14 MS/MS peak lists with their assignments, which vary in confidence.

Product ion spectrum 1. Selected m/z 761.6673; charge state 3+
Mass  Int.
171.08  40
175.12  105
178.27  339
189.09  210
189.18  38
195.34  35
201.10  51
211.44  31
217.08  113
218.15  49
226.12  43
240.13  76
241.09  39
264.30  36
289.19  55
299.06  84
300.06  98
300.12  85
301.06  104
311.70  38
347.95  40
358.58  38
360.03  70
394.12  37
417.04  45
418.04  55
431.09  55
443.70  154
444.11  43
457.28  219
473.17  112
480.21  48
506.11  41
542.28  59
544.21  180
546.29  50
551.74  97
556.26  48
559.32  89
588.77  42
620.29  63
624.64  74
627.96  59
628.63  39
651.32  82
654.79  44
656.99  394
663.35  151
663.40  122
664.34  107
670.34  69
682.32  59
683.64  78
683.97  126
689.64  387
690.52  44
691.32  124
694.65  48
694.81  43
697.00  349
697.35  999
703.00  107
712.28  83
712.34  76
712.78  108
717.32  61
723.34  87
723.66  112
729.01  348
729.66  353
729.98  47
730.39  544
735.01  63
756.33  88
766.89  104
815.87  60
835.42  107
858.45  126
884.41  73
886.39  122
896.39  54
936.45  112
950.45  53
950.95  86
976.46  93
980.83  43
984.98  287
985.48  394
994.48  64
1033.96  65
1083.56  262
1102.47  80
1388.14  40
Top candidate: not identified

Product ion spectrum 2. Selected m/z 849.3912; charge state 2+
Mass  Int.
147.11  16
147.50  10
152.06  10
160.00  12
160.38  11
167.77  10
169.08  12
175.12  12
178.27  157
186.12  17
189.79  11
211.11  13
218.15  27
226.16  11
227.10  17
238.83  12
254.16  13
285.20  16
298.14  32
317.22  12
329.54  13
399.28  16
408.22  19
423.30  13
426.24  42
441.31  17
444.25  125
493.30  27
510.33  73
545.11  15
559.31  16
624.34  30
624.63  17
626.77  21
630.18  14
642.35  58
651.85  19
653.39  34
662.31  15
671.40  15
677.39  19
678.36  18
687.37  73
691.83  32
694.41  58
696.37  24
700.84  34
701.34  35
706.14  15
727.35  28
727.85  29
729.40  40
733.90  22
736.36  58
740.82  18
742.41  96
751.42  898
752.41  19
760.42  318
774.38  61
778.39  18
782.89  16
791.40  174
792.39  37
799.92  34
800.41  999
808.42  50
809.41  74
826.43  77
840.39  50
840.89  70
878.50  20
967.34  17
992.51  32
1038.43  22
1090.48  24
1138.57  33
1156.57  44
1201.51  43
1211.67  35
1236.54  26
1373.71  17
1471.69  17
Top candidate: RKRS(ph)PS(ph)PSPTPEAK, 0.75 or RKRS(ph)PSPS(ph)PTPEAK, 0.20
Labelled peaks (best match): 147.11 [y1], 218.15 [y2], 444.25 [y4], 642.35 [y6], 826.43 [y8], 1090.48 [y10], 285.20 [b2], 441.31 [b3], 740.82 [b12 2+], 426.24 [y4-H2O], 624.34 [y6-H2O], 808.42 [y8-H2O], 809.41 [y8-NH3], 992.51 [y10-H3PO4], 423.30 [b3-H2O], 510.33 [b4-H3PO4], 774.38 [b6-H3PO4], 1038.43 [b8-H2O], 1156.57 [b10-H3PO4], 1236.54 [b10-H2O], 691.83 [b12-H3PO4 2+], 727.35 [b13-H3PO4 2+], 800.41 [precursor-H3PO4 2+], 840.39 [precursor-H2O 2+], 840.89 [precursor-NH3 2+], 227.10 [internal-PE], 298.14 [internal-PEA], 727.85 [b13-H3PO4 2+ iso1]

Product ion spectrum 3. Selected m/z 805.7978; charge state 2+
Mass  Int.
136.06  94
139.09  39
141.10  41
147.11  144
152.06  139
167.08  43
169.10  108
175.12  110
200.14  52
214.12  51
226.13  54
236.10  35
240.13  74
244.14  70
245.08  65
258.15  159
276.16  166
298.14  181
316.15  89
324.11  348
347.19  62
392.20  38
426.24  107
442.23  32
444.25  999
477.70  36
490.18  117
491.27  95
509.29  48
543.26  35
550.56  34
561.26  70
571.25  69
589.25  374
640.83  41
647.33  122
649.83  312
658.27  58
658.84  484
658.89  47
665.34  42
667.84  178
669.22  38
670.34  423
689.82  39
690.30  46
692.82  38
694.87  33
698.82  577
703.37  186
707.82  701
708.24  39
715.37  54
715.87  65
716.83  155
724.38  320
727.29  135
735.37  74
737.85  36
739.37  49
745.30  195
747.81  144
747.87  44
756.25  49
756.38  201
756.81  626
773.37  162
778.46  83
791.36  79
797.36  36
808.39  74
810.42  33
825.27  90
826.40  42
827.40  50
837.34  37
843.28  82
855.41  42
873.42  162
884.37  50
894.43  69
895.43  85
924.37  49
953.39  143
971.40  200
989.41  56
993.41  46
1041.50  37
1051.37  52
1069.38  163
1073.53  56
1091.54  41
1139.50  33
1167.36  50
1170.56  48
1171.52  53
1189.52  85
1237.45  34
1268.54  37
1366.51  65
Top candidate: RS(ph)PS(ph)VSS(ph)PEPAEK, 0.90 or RS(ph)PS(ph)VS(ph)SPEPAEK, 0.05
Formula: C57H98N17O31P3; Mass error: -1.1 ppm
Labelled peaks (best match): 147.11 [y1], 276.16 [y2], 347.19 [y3], 444.25 [y4], 670.34 [y6], 837.34 [y7], 924.37 [y8], 324.11 [b2], 1167.36 [b9], 258.15 [y2-H2O], 426.24 [y4-H2O], 739.37 [y7-H3PO4], 826.40 [y8-H3PO4], 1189.52 [y11-H3PO4], 226.13 [b2-H3PO4], 490.18 [b4-H3PO4], 589.25 [b5-H3PO4], 669.22 [b5-H2O], 756.25 [b6-H2O], 843.28 [b7-H3PO4], 1069.38 [b9-H3PO4], 1366.51 [b12-H3PO4], 756.81 [precursor-H3PO4 2+], 298.14 [internal-EPA]

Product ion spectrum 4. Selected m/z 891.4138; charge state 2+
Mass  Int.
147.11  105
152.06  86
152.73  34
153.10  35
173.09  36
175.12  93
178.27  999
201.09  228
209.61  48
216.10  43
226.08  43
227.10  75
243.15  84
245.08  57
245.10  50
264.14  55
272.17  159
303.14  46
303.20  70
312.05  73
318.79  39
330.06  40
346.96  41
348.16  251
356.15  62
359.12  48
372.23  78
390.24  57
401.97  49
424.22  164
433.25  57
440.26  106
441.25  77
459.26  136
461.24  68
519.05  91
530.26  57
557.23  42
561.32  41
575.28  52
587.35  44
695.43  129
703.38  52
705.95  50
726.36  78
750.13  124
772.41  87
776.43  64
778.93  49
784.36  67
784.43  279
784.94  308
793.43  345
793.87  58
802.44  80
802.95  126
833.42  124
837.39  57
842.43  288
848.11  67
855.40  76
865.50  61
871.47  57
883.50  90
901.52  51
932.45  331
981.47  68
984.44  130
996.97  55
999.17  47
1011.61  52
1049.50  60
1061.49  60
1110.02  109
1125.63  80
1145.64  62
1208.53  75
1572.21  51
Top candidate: AEFLNKS(ph)VQKS(ph)SGVK, 0.70 or AEFLNKS(ph)VQKSS(ph)GVK, 0.25
Labelled peaks (best match): 147.11 [y1], 303.20 [y3], 390.24 [y4], 557.23 [y5], 201.09 [b2], 348.16 [b3], 461.24 [b4], 575.28 [b5], 703.38 [b6], 372.23 [y4-H2O], 459.26 [y5-H3PO4], 587.35 [y6-H3PO4], 981.47 [y9-H3PO4], 871.47 [b8-H3PO4], 173.09 [a2], 433.25 [a4], 842.43 [precursor-H3PO4 2+]

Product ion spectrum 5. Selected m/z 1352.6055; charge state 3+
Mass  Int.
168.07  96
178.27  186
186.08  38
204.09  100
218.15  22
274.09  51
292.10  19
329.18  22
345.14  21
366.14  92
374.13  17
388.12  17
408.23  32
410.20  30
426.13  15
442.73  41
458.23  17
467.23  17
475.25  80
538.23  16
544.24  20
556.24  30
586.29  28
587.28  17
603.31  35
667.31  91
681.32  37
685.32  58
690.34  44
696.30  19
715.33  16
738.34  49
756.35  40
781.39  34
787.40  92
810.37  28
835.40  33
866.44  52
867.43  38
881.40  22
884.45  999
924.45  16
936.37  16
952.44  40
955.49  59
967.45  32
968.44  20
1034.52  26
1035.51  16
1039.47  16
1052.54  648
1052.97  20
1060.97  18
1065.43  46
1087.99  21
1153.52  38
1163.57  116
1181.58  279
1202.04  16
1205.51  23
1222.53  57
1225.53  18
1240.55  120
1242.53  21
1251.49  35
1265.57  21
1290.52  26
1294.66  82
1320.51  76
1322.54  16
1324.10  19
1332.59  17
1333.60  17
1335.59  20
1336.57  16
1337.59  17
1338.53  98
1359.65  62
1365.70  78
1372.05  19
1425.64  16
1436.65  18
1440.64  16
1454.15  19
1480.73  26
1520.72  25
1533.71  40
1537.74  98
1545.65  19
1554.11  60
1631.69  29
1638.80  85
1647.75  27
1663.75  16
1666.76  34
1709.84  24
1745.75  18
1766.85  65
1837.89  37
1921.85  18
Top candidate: SNGDLS(ph)PKGEGESPPVNGTDEAAGATGDAIEPAPPSQGAEAK, 0.99
Formula: C164H260N47O71P; Mass error: +0.7 ppm
Labelled peaks: 218.15 [y2], 475.25 [y5], 603.31 [y6], 690.34 [y7], 787.40 [y8], 884.45 [y9], 442.73 [y9 2+], 955.49 [y10], 1052.54 [y11], 1181.58 [y12], 1294.66 [y13], 1365.70 [y14], 1480.73 [y15], 1537.74 [y16], 1638.80 [y17], 1709.84 [y18], 1766.85 [y19], 1837.89 [y20], 1359.65 [y29 2+], 374.13 [b4], 936.37 [b9], 1065.43 [b10], 1251.49 [b12], 1338.53 [b13], 1631.69 [b16], 1745.75 [b17], 329.18 [y3-H2O], 458.23 [y5-NH3], 586.29 [y6-NH3], 866.44 [y9-H2O], 867.43 [y9-NH3], 1034.52 [y11-H2O], 1035.51 [y11-NH3], 1163.57 [y12-H2O], 1520.72 [y16-NH3], 556.24 [b6-H3PO4], 781.39 [b8-H3PO4], 967.45 [b10-H3PO4], 1153.52 [b12-H3PO4], 1240.55 [b13-H3PO4], 1320.51 [b13-H2O], 1337.59 [b14-H3PO4], 1533.71 [b16-H3PO4], 1647.75 [b17-H3PO4], 1060.97 [b22-H3PO4 2+], 1332.59 [b29-H3PO4 2+], 345.14 [internal-ATGD], 408.23 [internal-PPVN], 410.20 [internal-PPSQ], 467.23 [internal-PPSQG], 968.44 [b10-H3PO4 iso1]

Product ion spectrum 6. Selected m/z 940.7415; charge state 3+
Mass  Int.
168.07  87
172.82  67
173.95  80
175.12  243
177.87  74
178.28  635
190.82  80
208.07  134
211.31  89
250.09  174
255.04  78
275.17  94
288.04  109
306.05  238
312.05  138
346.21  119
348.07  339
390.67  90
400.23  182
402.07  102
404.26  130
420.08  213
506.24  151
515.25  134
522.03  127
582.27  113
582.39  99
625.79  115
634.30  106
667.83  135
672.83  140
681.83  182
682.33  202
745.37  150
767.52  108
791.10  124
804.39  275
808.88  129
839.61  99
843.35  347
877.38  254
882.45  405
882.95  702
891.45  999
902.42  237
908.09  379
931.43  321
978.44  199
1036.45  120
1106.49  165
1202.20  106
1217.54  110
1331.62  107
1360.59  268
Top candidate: no confident match

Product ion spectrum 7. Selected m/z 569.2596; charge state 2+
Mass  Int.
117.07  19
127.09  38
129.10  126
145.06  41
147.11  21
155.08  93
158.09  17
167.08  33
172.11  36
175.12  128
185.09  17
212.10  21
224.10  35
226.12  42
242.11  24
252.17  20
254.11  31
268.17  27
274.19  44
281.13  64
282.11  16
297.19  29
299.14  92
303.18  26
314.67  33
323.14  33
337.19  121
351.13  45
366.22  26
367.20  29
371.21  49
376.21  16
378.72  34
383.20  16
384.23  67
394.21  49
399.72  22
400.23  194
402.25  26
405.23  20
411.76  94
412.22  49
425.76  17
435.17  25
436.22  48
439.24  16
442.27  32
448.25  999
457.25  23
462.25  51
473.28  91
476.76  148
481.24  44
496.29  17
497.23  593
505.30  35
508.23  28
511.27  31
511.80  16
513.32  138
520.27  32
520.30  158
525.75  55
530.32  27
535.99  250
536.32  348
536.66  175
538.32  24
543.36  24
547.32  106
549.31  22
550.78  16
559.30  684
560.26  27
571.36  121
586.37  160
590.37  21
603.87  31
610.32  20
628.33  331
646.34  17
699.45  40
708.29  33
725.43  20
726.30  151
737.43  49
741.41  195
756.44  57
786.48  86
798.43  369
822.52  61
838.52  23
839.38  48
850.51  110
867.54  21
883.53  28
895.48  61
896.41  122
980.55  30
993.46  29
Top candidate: no peptide assigned

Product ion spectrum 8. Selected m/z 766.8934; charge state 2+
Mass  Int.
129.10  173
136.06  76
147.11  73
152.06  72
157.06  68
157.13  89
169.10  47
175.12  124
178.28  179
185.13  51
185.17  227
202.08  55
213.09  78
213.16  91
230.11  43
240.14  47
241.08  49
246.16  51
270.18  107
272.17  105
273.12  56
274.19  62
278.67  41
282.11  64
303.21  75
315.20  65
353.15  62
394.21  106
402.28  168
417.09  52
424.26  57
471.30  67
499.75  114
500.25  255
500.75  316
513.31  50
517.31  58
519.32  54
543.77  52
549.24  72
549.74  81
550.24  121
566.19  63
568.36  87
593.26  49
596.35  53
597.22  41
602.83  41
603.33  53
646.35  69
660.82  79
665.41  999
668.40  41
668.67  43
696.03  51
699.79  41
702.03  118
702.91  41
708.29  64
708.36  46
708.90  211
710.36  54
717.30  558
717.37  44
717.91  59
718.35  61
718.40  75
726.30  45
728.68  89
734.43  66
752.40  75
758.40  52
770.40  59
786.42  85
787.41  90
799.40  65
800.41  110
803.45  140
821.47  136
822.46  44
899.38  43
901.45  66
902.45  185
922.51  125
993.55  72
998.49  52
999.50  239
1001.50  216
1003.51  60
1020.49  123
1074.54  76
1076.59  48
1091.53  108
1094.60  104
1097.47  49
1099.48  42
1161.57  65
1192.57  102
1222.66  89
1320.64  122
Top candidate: LVGATATSS(ph)PPPKAR, 0.98
Formula: C63H110N19O23P; Mass error: -2.4 ppm
Labelled peaks: 175.12 [y1], 246.16 [y2], 471.30 [y4], 568.36 [y5], 665.41 [y6], 1020.49 [y9], 1091.53 [y10], 1192.57 [y11], 1320.64 [y13], 660.82 [y13 2+], 710.36 [y14 2+], 213.16 [b2], 270.18 [b3], 513.31 [b6], 734.43 [y7-H3PO4], 821.47 [y8-H3PO4], 922.51 [y9-H3PO4], 993.55 [y10-H3PO4], 1094.60 [y11-H3PO4], 1222.66 [y13-H3PO4], 424.26 [b5-H2O], 596.35 [b7-H2O], 770.40 [b9-H3PO4], 185.17 [a2], 717.91 [precursor-H3PO4 2+], 230.11 [internal-GAT], 718.40 [precursor-H3PO4 2+ iso1]

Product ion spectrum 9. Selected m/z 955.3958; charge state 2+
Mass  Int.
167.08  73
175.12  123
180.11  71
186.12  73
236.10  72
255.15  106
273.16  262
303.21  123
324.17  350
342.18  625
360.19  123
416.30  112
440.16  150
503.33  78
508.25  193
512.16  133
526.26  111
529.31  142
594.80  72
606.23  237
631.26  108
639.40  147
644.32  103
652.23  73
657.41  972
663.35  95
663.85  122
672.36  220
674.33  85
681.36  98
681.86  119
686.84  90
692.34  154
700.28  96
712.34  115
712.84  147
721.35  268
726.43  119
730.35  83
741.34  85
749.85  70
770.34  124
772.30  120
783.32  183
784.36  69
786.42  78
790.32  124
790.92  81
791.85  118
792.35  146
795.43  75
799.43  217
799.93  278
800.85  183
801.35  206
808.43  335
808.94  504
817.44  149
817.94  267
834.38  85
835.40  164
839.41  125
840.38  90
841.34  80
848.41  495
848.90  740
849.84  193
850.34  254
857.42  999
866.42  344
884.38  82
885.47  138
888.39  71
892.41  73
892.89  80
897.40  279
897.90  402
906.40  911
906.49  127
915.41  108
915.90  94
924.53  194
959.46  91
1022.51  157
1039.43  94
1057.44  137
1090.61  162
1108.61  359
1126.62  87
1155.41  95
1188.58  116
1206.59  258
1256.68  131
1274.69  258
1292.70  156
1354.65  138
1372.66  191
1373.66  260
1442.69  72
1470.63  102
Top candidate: SGKS(ph)PS(ph)PSPTS(ph)PGSLRK, 0.95
Formula: C70H123N22O34P3; Mass error: -0.8 ppm
Labelled peaks: 303.21 [y2], 416.30 [y3], 503.33 [y4], 657.41 [y6], 1022.51 [y9], 1206.59 [y11], 1470.63 [y13], 273.16 [b3], 440.16 [b4], 639.40 [y6-H2O], 726.43 [y7-H3PO4], 924.53 [y9-H3PO4], 1108.61 [y11-H3PO4], 1188.58 [y11-H2O], 1372.66 [y13-H3PO4], 686.84 [y13-H3PO4 2+], 770.34 [y14-H3PO4 2+], 834.38 [y15-H3PO4 2+], 255.15 [b3-H2O], 342.18 [b4-H3PO4], 606.23 [b6-H3PO4], 790.32 [b8-H3PO4], 1155.41 [b11-H3PO4], 1373.66 [y13-H3PO4 iso1]

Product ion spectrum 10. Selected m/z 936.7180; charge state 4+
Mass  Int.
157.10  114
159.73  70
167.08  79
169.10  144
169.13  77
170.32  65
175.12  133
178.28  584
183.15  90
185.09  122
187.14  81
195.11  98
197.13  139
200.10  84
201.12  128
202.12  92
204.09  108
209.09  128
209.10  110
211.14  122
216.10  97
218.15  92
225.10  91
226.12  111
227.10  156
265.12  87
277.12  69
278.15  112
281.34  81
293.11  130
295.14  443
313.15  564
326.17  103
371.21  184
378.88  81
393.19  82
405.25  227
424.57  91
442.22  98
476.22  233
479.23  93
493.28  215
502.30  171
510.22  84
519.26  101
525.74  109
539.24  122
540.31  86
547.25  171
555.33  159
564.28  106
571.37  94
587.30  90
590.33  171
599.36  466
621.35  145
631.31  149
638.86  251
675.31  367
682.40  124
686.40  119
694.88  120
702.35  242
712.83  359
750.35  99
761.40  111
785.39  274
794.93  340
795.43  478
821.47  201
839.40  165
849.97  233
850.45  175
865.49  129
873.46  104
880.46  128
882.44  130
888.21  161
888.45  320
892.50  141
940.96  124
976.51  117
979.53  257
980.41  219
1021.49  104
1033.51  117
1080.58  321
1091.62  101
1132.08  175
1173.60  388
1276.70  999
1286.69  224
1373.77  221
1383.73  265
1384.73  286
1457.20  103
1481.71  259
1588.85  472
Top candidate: none found

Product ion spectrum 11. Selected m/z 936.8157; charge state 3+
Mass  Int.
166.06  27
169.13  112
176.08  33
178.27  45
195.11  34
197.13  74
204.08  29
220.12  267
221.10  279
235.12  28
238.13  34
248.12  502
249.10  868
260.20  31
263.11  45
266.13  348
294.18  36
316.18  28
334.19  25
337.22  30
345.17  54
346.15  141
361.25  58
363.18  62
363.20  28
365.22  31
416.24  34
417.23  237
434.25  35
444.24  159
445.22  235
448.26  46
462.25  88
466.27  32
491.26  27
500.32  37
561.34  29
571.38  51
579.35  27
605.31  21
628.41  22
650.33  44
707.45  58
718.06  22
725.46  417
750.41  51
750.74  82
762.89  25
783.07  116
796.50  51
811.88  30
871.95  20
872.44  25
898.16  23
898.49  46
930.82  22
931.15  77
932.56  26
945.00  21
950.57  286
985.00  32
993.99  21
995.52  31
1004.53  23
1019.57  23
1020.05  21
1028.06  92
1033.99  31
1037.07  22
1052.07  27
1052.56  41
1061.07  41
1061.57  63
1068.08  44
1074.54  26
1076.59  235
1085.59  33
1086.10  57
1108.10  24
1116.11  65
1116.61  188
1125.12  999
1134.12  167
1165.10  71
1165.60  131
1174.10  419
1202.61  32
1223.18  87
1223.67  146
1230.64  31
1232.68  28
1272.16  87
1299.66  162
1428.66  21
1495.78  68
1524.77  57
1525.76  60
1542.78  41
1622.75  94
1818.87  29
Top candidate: QHPVPPPAQNQNQVRS(ph)PGAPGPLTLK, 0.99
Formula: C120H195N38O38P; Mass error: +0.7 ppm
Labelled peaks: 260.20 [y2], 361.25 [y3], 571.38 [y5], 628.41 [y6], 725.46 [y7], 796.50 [y8], 950.57 [y10], 871.95 [y16 2+], 1174.10 [y22 2+], 1272.16 [y24 2+], 266.13 [b2], 363.18 [b3], 462.25 [b4], 707.45 [y7-H2O], 932.56 [y10-H2O], 1028.06 [y20-H3PO4 2+], 1076.59 [y21-H3PO4 2+], 1125.12 [y22-H3PO4 2+], 1165.10 [y22-H2O 2+], 1165.60 [y22-NH3 2+], 1223.18 [y24-H3PO4 2+], 248.12 [b2-H2O], 249.10 [b2-NH3], 345.17 [b3-H2O], 346.15 [b3-NH3], 444.24 [b4-H2O], 445.22 [b4-NH3], 1033.99 [b19-NH3 2+], 238.13 [a2], 434.25 [a4], 930.82 [precursor-H2O 3+], 931.15 [precursor-NH3 3+], 169.13 [internal-PV-CO], 195.11 [internal-PP], 197.13 [internal-PV], 235.12 [internal-HP], 294.18 [internal-PVP], 334.19 [internal-HPV], 363.20 [internal-PPPA], 365.22 [internal-PGPL], 466.27 [internal-PGPLT], 491.26 [internal-PPPAQ], 579.35 [internal-PGPLTL], 605.31 [internal-PPPAQN], 872.44 [y16 2+ iso1], 1223.67 [y24-H3PO4 2+ iso1]

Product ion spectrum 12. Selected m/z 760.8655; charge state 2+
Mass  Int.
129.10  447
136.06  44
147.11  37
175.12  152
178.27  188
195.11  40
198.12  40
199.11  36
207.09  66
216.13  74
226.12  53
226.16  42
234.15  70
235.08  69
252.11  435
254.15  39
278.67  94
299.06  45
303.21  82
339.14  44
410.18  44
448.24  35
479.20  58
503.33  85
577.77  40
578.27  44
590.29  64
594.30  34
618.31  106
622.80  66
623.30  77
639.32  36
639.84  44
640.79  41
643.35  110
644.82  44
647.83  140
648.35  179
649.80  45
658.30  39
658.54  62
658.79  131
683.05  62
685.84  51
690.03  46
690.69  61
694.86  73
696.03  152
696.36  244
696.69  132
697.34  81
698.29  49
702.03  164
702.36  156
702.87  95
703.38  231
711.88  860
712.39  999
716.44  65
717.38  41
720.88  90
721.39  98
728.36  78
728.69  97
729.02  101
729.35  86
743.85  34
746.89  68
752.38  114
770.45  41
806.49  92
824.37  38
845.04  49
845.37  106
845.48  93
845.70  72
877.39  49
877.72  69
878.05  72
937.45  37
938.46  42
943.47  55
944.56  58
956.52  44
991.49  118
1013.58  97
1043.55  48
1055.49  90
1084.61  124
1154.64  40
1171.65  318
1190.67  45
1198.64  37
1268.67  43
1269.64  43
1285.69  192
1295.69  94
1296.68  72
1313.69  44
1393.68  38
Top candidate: HNSAS(ph)VENVSLRK, 0.99
Formula: C59H102N21O24P; Mass error: +1.3 ppm
Labelled peaks: 147.11 [y1], 303.21 [y2], 503.33 [y4], 716.44 [y6], 845.48 [y7], 944.56 [y8], 252.11 [b2], 339.14 [b3], 410.18 [b4], 129.10 [y1-H2O], 1013.58 [y9-H3PO4], 1084.61 [y10-H3PO4], 1171.65 [y11-H3PO4], 1285.69 [y12-H3PO4], 643.35 [y12-H3PO4 2+], 235.08 [b2-NH3], 479.20 [b5-H3PO4], 578.27 [b6-H3PO4], 711.88 [precursor-H3PO4 2+], 712.39 [precursor-H3PO4 2+ iso1]

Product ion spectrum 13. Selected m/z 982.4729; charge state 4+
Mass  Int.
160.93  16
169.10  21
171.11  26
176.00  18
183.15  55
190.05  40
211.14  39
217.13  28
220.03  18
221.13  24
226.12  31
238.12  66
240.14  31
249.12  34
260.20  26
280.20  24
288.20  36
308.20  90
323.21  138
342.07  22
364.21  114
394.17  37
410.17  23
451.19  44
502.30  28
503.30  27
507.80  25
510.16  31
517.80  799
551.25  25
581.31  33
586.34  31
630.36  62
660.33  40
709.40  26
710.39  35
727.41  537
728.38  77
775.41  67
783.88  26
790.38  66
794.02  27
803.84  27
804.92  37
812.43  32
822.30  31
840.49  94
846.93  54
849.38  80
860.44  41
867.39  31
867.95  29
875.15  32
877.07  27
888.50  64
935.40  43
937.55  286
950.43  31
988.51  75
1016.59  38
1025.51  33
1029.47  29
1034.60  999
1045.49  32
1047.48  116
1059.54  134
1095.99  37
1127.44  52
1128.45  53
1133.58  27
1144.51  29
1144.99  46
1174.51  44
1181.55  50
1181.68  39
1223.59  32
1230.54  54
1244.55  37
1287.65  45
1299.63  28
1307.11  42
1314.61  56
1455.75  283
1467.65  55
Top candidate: unknown

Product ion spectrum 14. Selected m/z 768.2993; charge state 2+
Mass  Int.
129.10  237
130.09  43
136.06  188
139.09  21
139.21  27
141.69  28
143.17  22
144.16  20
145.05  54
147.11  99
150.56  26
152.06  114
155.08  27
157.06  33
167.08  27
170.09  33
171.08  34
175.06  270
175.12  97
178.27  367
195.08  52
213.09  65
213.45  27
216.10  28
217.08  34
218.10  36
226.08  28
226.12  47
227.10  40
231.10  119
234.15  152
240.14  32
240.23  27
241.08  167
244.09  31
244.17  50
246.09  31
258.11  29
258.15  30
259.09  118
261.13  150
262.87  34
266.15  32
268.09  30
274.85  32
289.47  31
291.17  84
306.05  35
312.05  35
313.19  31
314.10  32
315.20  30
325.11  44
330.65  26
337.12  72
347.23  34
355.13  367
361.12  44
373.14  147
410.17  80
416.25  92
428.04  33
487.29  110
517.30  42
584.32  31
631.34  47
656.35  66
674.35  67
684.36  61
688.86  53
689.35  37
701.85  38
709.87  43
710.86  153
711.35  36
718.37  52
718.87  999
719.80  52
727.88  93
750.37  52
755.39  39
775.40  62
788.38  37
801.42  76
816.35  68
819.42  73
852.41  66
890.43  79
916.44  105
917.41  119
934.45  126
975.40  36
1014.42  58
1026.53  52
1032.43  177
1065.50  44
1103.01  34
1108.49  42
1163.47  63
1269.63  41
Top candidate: EENMDTSNTS(ph)ISK, 0.90 or EENMDTSNT(ph)SISK, 0.05
Formula: C56H95N16O30PS; Mass error: -1.2 ppm
Labelled peaks (best match): 147.11 [y1], 234.15 [y2], 347.23 [y3], 816.35 [y7], 1032.43 [y9], 1163.47 [y10], 259.09 [b2], 373.14 [b3], 129.10 [y1-H2O], 130.09 [y1-NH3], 416.25 [y4-H3PO4], 517.30 [y5-H3PO4], 631.34 [y6-H3PO4], 718.37 [y7-H3PO4], 819.42 [y8-H3PO4], 934.45 [y9-H3PO4], 1014.42 [y9-H2O], 1065.50 [y10-H3PO4], 241.08 [b2-H2O], 355.13 [b3-H2O], 231.10 [a2], 361.12 [internal-NMD]

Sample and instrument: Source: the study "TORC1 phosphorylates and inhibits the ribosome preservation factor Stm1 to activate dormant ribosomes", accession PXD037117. The study's record names Saccharomyces cerevisiae and Homo sapiens. The data come from Orbitrap Fusion Lumos.